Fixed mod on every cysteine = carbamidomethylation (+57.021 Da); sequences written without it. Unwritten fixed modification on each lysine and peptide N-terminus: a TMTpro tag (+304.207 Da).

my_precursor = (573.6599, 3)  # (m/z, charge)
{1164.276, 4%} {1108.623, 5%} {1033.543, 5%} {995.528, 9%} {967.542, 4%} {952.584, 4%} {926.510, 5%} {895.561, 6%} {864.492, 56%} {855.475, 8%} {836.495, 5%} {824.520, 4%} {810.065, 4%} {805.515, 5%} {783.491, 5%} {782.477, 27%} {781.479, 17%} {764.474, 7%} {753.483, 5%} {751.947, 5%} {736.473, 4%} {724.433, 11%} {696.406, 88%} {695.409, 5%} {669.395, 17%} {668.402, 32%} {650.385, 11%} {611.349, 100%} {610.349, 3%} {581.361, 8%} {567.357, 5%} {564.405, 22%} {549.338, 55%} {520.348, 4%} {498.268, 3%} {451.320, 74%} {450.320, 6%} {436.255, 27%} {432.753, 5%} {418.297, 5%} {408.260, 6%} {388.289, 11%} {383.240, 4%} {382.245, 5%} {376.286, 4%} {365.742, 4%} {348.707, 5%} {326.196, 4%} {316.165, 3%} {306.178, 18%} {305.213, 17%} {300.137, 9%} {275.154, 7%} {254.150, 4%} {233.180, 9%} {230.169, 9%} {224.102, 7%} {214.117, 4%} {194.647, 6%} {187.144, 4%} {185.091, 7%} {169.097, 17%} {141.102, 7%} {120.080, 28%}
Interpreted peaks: 451.320 y1 +K | 611.349 y2 +C | 306.178 y2^2+ | 724.433 y3 +L | 855.475 y4 +M | 926.510 y5 +A | 436.255 b1 +M | 549.338 b2 +L | 696.406 b3 +F | 864.492 b5 +PA | 995.528 b6 +M | 1108.623 b7 +L | 408.260 a1 | 836.495 a5 | 967.542 a6 | 141.102 internal PA-CO | 169.097 internal PA | 300.137 internal PAM | 316.165 internal FPA | 120.080 F immonium | 305.213 tag ion
Peptide matches:
1. MLFPAMLCK, almost certain
Molecular formula: C66[13C]14H133N13[15N]4O17S3 | Theoretical neutral mass: 1717.9579 Da | Explained intensity: 63% | Cleavages seen: 8 of 8 | Precursor neutral mass: 1717.958 Da

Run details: The origin of the sample is Homo sapiens. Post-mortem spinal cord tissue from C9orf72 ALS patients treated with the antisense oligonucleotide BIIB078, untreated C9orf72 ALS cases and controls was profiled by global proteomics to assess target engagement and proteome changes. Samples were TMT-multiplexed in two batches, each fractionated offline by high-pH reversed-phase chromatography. Conditions of this sample: run type: fraction series; material: spinal cord tissue; extract: high-pH reversed-phase peptide fraction; fraction: 58. Cleaved with trypsin. Which instrument and fragmentation? Orbitrap Astral and HCD.